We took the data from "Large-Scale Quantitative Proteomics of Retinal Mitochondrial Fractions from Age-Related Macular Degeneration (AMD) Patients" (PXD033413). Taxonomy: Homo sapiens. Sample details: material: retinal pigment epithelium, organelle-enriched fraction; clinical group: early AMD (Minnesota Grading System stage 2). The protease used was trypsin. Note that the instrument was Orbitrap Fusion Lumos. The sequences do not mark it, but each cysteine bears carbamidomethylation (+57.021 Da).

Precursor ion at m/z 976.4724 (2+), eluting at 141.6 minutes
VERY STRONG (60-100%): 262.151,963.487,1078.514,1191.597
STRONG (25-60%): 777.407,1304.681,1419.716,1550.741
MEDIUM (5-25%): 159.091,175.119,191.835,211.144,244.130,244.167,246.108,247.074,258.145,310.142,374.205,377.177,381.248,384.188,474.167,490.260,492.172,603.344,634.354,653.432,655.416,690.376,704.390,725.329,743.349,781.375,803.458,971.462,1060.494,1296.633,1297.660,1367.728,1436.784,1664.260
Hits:
- GVSGTMDLLDWSSLIDSR	very high
Formula: C83H134N22O30S
Theoretical neutral mass: 1950.9357 Da
Precursor mass error: -2.8 ppm
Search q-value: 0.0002
Protein match: Proline dehydrogenase 1, mitochondrial (PRODH, O43272)
Cleavage: one end was not made by the enzyme
Order not shown by the fragments: G1-S3, G4-T5
Explained peaks:
mz,ion
159.091,imm(W)
175.119,y1+
244.130,b3+
246.108,internal-SGT
247.074,internal-MD
262.151,y2+
377.177,y3+
384.188,b5-H2O+
490.260,y4+
603.344,y5+
690.376,y6+
777.407,y7+
963.487,y8+
1060.494,y9-H2O+
1078.514,y9+
1191.597,y10+
1304.681,y11+
1419.716,y12+
1550.741,y13+